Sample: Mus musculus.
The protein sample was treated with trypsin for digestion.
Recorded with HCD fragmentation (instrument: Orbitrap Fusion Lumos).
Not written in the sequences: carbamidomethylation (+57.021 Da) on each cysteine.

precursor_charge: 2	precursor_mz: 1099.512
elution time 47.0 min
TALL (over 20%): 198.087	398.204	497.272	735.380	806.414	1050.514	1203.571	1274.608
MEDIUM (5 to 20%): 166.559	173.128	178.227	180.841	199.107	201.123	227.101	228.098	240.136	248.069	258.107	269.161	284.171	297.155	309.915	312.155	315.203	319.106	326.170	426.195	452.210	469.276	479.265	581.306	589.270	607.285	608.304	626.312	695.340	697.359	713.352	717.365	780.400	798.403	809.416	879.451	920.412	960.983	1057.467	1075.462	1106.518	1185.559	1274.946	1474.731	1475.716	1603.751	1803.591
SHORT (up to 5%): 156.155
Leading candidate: TVNT(ph)VESLAPGGADAPGPAEHK - 80%; or T(ph)VNTVESLAPGGADAPGPAEHK - 20%
Same sequence; the site is what is uncertain.
Identified fragments for the first candidate: y13 1203.571, y7 735.380, y8 806.414, b4-H3PO4 398.204, y14 1274.608, b5-H3PO4 497.272, prec-H3PO4 2+ 1050.514, y17 1603.751, b6-H3PO4 626.312, y12 1106.518, y16 1474.731, y5 581.306, int. PGPAEH 589.270, b3-H2O 297.155, b2 201.123, int. PGPAE 452.210, b10-NH3 1075.462, y7-H2O 717.365, y2 284.171, y13-H2O 1185.559, a2 173.128, b7-H3PO4 713.352, int. ADA 258.107